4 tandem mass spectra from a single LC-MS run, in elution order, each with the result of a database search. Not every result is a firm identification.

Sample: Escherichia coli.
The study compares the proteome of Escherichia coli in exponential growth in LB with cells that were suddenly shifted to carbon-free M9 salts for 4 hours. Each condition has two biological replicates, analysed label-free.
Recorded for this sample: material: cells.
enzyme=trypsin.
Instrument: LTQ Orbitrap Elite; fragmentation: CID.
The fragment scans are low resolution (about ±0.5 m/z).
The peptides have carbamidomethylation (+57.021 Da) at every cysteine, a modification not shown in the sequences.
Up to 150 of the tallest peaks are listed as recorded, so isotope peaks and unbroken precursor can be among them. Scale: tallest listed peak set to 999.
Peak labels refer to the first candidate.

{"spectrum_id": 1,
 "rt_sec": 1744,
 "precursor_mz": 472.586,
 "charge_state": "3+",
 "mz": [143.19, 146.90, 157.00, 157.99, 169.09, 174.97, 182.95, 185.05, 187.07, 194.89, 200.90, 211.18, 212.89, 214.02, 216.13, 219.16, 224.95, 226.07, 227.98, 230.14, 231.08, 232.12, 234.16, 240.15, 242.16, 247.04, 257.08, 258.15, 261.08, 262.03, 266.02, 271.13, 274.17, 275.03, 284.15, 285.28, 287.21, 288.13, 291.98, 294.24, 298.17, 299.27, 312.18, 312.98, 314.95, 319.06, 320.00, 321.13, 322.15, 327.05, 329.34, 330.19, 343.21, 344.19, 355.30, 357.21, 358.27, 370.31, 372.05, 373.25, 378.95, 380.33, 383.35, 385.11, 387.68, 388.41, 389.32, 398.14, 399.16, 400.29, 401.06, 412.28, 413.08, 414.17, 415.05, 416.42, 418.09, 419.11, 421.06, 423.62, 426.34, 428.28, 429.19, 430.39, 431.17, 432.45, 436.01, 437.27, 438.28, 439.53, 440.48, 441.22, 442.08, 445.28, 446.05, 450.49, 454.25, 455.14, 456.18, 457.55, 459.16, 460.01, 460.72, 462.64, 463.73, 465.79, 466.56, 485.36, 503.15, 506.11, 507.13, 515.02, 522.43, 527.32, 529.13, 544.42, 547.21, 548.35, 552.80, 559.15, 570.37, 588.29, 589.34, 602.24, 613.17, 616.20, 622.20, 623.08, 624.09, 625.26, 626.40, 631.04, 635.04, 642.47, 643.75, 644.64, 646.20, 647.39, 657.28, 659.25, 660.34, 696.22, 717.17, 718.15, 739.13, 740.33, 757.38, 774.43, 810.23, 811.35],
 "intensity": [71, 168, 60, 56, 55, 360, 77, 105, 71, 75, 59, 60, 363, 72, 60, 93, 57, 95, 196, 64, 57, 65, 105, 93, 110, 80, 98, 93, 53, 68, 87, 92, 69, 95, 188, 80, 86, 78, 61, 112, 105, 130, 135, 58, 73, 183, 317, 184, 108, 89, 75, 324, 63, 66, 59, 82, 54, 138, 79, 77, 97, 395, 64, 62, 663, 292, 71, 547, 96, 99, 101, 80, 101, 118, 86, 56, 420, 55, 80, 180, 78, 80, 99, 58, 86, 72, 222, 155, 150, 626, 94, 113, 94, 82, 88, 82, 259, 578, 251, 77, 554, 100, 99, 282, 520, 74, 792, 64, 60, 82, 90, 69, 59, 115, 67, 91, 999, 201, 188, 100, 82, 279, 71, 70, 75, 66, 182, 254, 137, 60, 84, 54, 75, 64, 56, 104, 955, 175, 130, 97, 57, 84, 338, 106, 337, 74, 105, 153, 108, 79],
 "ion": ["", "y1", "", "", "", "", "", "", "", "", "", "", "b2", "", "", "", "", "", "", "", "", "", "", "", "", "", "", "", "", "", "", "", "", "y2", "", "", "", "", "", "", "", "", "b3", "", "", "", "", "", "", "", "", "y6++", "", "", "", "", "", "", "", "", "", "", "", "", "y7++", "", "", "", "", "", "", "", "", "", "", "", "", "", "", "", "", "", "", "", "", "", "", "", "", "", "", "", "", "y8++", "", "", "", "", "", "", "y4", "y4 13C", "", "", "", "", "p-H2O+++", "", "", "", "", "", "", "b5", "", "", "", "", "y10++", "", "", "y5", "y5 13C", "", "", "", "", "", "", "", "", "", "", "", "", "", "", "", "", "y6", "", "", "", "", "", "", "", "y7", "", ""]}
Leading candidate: (+26.02)-EGVSKDDAEALKK
Probability correct: 85%
Runners-up: something unlisted 15%
Modifications: an acetaldehyde adduct on the N-terminus; Cleavages seen: 9 of 12; Protein: Large ribosomal subunit protein bL12 (rplL, P0A7K4)

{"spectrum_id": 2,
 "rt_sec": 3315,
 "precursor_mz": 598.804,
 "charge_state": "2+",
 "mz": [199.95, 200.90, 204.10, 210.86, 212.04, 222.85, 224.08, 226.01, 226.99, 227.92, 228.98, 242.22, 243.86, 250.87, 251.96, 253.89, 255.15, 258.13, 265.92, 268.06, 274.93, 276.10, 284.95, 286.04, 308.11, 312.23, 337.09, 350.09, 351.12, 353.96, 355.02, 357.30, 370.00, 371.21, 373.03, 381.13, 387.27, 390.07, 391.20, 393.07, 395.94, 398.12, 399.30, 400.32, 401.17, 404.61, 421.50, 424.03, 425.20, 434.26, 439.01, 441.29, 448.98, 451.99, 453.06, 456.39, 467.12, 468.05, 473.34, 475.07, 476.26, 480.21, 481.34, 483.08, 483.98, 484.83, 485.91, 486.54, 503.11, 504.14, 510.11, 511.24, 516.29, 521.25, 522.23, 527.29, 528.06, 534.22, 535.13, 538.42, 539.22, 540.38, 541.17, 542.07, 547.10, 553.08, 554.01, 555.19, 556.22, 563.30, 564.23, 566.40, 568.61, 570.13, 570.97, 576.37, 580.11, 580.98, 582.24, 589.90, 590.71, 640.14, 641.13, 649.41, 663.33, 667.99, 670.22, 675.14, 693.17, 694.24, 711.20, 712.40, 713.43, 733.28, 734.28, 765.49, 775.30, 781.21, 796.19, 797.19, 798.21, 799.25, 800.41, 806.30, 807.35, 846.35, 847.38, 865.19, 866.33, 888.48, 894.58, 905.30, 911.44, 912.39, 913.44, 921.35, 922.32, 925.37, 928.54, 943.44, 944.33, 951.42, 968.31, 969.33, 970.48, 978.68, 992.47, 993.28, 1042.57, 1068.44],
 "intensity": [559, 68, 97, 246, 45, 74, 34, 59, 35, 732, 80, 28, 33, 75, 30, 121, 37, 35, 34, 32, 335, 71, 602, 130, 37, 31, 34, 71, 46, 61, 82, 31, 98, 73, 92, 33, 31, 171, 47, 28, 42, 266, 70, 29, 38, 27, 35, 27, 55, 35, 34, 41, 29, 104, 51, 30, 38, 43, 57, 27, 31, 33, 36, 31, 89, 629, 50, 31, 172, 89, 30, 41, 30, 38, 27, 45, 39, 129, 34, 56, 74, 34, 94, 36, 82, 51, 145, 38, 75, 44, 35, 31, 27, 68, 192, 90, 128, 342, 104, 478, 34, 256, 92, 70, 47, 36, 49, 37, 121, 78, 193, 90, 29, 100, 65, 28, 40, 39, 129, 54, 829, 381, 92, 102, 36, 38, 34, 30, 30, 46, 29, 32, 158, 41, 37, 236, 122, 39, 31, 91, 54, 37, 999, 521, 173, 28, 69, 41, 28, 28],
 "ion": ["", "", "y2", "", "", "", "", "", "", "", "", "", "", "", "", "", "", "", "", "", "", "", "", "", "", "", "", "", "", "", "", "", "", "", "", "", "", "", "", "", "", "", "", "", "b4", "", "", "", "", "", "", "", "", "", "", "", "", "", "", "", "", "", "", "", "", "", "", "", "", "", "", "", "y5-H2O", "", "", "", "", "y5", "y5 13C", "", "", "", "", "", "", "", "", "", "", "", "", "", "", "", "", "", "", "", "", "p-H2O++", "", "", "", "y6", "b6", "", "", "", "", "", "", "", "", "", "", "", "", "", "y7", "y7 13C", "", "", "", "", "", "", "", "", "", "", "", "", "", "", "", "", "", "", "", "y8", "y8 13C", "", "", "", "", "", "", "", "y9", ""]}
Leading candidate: PGVFFDSDKGK
Probability correct: 35%
Runners-up: something unlisted 65%

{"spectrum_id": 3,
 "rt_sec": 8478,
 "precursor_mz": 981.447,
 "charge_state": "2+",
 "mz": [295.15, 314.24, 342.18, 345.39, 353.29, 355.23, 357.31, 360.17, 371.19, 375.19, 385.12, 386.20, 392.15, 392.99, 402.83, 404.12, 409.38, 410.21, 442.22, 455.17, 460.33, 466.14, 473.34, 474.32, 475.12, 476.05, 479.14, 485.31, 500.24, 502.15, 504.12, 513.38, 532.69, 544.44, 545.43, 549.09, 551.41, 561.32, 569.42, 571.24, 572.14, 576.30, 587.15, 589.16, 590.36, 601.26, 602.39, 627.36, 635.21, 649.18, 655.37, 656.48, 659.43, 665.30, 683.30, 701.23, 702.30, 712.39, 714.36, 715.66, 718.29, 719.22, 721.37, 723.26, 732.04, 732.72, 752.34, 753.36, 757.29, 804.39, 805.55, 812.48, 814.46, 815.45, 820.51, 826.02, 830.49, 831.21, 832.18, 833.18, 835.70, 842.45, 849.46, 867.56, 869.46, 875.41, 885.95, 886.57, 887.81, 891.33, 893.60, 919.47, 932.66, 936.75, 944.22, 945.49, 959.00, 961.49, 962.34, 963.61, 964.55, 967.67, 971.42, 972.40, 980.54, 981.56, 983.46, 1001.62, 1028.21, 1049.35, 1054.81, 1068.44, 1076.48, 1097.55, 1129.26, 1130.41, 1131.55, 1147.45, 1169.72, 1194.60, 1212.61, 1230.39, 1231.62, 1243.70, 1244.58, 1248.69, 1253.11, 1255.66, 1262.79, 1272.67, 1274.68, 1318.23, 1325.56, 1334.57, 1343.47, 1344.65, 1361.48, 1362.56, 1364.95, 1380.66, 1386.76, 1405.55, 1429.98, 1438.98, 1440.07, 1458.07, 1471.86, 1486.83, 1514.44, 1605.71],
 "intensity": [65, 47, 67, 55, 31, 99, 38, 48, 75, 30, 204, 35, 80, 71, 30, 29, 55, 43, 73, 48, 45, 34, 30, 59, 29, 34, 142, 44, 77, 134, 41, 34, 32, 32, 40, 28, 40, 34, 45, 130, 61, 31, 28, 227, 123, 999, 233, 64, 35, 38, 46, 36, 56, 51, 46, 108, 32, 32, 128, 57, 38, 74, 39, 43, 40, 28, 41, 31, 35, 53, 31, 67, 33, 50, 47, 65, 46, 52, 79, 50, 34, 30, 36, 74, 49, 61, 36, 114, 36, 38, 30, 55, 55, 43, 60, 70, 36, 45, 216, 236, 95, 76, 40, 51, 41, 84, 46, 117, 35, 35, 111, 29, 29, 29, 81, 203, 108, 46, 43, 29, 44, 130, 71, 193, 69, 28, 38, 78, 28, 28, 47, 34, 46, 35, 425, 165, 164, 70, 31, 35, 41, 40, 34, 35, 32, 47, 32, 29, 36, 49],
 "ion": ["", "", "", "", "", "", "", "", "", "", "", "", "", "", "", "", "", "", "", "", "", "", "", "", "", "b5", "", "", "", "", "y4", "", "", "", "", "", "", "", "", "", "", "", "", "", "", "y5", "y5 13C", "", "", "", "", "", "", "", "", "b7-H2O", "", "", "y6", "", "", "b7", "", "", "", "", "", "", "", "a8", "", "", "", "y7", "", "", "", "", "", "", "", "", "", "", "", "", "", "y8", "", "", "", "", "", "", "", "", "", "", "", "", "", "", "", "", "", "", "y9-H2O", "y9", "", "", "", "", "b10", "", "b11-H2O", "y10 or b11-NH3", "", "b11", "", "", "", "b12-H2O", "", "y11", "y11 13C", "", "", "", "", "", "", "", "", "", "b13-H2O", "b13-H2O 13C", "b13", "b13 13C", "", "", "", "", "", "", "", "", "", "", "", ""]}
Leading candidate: N(+0.98)GGDMGWLEDATIPDELK
Probability correct: 95%
Modifications: deamidation on N1; Cleavages seen: 8 of 17; Protein: Periplasmic chaperone PpiD (ppiD, P0ADY1)

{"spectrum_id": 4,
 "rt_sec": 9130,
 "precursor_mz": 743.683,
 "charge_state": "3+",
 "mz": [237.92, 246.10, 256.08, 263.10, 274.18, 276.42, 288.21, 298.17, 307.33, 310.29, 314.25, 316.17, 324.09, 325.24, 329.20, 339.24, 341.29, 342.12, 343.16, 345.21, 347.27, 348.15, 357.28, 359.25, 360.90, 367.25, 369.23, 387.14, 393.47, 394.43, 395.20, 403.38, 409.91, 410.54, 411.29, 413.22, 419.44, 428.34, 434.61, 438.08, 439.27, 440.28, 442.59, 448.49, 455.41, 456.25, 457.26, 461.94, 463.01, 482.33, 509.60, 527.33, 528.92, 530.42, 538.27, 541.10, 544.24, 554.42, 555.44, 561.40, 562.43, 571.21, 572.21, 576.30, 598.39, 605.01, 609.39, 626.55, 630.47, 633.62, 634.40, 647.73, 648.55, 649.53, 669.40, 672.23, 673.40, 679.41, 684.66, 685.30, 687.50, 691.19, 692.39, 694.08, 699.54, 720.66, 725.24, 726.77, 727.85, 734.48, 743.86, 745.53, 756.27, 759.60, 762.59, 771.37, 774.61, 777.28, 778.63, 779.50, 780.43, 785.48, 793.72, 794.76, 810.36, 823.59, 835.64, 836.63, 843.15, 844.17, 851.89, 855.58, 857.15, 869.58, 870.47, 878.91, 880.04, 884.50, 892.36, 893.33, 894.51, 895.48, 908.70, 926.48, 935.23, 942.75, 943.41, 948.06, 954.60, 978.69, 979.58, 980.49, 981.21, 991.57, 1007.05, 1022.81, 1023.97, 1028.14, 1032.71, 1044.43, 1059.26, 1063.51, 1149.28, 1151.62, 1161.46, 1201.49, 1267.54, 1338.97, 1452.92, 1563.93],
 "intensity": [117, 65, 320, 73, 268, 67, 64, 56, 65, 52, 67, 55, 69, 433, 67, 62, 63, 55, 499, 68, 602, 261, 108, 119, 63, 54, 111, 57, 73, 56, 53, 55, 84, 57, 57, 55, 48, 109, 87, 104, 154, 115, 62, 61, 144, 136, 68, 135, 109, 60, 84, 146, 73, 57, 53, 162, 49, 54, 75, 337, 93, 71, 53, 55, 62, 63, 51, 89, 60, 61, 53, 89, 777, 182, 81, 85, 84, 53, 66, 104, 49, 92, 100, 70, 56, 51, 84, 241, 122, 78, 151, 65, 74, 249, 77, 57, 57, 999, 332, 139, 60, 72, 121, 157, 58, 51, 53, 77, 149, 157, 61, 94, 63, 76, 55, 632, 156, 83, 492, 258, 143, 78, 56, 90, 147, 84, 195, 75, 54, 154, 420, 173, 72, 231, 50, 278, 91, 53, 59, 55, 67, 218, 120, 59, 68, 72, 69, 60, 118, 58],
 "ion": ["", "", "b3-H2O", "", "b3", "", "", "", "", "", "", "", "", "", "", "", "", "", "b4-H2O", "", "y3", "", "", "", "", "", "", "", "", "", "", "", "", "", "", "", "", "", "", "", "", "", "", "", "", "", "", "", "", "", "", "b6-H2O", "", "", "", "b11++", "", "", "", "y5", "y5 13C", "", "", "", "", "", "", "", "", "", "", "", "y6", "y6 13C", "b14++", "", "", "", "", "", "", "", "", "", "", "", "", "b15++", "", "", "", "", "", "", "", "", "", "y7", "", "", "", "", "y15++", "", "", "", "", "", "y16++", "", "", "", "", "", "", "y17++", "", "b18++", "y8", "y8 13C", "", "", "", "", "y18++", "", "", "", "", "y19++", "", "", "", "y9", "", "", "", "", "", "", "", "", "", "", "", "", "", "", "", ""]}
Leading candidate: DASSIAVGEVISAVDESVDATR + a potassium ion in place of a proton (+37.956 Da) (site open)
Probability correct: 90%
Protein: HTH-type transcriptional regulator IscR (iscR, P0AGL0)